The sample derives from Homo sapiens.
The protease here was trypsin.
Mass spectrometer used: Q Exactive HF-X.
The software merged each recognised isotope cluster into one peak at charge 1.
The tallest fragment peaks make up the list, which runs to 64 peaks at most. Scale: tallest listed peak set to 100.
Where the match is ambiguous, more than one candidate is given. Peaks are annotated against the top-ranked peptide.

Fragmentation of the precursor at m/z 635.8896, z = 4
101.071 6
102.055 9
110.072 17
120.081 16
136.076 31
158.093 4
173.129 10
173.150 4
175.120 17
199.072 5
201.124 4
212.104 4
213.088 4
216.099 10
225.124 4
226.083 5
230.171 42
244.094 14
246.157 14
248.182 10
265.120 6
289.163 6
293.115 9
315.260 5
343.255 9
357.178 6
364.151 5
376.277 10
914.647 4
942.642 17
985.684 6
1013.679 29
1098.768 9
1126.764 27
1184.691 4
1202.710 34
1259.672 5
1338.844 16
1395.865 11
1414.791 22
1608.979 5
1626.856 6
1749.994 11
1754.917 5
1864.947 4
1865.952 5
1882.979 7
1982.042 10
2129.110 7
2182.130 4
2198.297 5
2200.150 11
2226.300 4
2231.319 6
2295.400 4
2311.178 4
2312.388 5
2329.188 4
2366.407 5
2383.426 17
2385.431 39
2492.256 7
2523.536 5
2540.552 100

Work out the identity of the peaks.
175.120 [y1] | 246.157 [y2] | 1202.710 [y9] | 1414.791 [y11] | 2198.297 [y16] | 343.255 [b1] | 942.642 [b4] | 1013.679 [b5] | 1126.764 [b6] | 1338.844 [b8] | 1395.865 [b9] | 1608.979 [b11] | 2295.400 [b15] | 158.093 [y1-NH3] | 1184.691 [y9-H2O] | 315.260 [a1] | 914.647 [a4] | 985.684 [a5] | 1098.768 [a6] | 2540.552 [precursor] | 102.055 [E immonium] | 230.171 [whole tag]

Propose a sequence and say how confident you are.
[TMT6plex]-IIK[TMT6plex]EALPDGVNISK[TMT6plex]EAR (very strong)

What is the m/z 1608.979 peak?
You are looking at b11 at m/z 1608.979, which corresponds to the first 11 residues (IIKEALPDGVN), charge 1+.

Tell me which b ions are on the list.
b1, b4, b5, b6, b8, b9, b11 and b15.